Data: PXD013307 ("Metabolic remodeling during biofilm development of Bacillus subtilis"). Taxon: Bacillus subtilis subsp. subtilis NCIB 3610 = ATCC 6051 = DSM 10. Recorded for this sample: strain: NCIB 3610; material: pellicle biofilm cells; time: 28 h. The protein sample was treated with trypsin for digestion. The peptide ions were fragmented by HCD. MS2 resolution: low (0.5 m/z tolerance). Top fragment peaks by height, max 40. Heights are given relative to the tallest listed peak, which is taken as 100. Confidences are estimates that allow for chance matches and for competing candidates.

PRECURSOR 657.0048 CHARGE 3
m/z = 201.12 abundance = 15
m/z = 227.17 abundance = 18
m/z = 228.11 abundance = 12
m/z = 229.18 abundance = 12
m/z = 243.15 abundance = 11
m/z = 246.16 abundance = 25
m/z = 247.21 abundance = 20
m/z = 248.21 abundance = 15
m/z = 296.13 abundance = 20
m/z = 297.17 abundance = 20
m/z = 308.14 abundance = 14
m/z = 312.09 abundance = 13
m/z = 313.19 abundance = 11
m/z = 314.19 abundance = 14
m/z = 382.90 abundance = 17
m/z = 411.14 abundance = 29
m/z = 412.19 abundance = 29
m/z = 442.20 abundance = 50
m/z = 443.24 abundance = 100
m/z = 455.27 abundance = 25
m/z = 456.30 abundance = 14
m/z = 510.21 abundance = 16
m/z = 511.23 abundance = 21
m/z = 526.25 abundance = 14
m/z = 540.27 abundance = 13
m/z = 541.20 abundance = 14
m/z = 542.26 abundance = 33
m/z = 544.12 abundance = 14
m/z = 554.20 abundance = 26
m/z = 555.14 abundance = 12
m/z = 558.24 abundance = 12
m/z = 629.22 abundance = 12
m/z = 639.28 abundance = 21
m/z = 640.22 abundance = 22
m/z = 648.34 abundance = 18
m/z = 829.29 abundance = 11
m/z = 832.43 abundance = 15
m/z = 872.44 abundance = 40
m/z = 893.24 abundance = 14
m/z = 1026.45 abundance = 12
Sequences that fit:
1) ILPPLFVYDEQNEYTK (highly likely)
Elemental formula: C93H137N19O28
Theoretical neutral mass: 1967.9880 Da
From protein: Probable RNA methyltransferase YabB (yabB, P37543)
Position in protein: 222-237
Stretches of unproven order: P3-Y8, D9-N12, Y14-K16
Ions assigned:
227.17: b2
296.13: a3
411.14: y3
540.27: y4
1026.45: y8